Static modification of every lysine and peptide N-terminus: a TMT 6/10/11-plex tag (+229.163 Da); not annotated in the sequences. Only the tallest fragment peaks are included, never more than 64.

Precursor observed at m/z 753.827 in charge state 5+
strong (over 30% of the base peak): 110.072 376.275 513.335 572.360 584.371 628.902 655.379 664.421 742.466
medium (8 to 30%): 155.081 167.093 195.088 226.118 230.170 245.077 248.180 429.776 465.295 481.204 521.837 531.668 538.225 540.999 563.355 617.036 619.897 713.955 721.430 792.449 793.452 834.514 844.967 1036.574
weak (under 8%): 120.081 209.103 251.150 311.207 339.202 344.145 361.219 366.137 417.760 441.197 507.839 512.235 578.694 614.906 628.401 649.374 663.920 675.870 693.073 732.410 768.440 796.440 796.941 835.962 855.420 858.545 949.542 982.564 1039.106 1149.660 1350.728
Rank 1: KVGDALTLAVGHLDDLPGALSNLSDLHAHK
ID confidence: 99%
Other candidates: nothing close
Modifications: only the fixed ones; Calculated mass: 3764.1193 Da; Bond coverage: 24 of 29; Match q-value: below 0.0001; Observed mass: 3764.099 Da; Stretches of unproven order: K1-D4, G18-A19, S21-N22
Assignments: imm H 110.07, b9++ 664.42, b15+++ 655.38, b8++ 628.90, y2 513.34, b7++ 572.36, y1 376.28, y3 584.37, b11++ 742.47, b4++ 429.78, intact tag 230.17, PGA internal 226.12, y14++ 844.97, b7-H2O++ 563.36, y4 721.43, b14+++ 617.04, b6++ 521.84, b10++ 713.96, b8-H2O++ 619.90, GH-CO internal 167.09, y7 1036.57, b12+++ 541.00, PG internal 155.08, y5 834.51, GH internal 195.09, HLDD internal 481.20, b5++ 465.30, HL internal 251.15, y10++ 675.87, b15++ 982.56, y4++ 361.22, LPGA internal 339.20, b16+++ 693.07, y6 949.54, LDD internal 344.15, y5++ 417.76, y10 1350.73, HA internal 209.10, b13+++ 578.69, b16++ 1039.11, y13++ 13C 796.94, y11++ 732.41, y14-H2O++ 835.96, DDLP internal 441.20, b4 858.55, y13++ 796.44, y8 1149.66

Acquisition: Sampled organism(s): Equus caballus. The study asks which muscle proteins and pathways underlie susceptibility to recurrent exertional rhabdomyolysis in Thoroughbred racehorses. Gluteus medius biopsies from race-trained mares taken after exercise were compared between healthy controls and RER-susceptible horses (between episodes) by TMT-labelled quantitative proteomics; dantrolene-treated susceptible horses were studied by RNA-seq. The single deposited run is a merged TMT11 multiplex containing all samples. Snap-frozen gluteus medius lysed in RIPA with protease inhibitors, FASP trypsin digestion, TMT11 labelling, fractionation, 125 min PepMap RSLC nanoLC, Q Exactive HF-X, top-20 HCD (120k MS1, 45k MS2). Recorded for this sample: strain: Thoroughbred; material: gluteus medius muscle; mixed groups: 5 RER-susceptible and 5 control horses in one TMT11 multiplex. Proteolysis: trypsin.